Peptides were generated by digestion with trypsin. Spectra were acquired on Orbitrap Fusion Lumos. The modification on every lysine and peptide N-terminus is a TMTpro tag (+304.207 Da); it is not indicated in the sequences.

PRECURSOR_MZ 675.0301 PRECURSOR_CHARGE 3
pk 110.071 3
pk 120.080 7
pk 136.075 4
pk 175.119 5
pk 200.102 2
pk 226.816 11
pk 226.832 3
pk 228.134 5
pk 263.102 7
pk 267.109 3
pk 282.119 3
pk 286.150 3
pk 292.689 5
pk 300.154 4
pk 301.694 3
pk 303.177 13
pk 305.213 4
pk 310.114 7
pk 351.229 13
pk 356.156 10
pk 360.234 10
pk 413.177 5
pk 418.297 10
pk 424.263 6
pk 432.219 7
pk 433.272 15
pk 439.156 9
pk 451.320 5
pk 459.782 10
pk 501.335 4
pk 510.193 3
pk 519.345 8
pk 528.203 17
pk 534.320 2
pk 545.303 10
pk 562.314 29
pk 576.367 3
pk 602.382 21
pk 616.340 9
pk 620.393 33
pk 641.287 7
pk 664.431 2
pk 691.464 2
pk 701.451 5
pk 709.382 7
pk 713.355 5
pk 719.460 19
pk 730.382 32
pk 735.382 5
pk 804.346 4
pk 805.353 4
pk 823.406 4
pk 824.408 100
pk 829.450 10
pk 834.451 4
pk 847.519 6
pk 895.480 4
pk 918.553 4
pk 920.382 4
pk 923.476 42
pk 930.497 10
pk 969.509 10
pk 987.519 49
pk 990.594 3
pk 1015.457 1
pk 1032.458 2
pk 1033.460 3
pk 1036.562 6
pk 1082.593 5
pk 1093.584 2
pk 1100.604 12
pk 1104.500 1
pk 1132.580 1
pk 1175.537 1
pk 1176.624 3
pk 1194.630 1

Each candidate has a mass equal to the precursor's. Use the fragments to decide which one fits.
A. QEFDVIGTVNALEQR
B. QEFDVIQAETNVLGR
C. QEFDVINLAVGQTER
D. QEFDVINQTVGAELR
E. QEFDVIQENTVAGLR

(A)
Matched b and y ion counts: 18 for A, 9 for B, 9 for C, 10 for D and 9 for E.

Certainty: confident
Assigned peaks:
m/z 120.080: imm(F)
m/z 175.119: y1
m/z 263.102: int(FD)
m/z 286.150: y2-NH3
m/z 303.177: y2
m/z 305.213: whole tag
m/z 432.219: y3
m/z 433.272: b1
m/z 534.320: a2
m/z 545.303: y4
m/z 562.314: b2
m/z 616.340: y5
m/z 709.382: b3
m/z 713.355: y6-NH3
m/z 730.382: y6
m/z 824.408: b4
m/z 829.450: y7
m/z 895.480: a5
m/z 923.476: b5
m/z 930.497: y8
m/z 969.509: y9-H2O
m/z 987.519: y9
m/z 1036.562: b6
m/z 1082.593: y10-H2O
m/z 1093.584: b7
m/z 1100.604: y10
m/z 1176.624: b8-H2O
m/z 1194.630: b8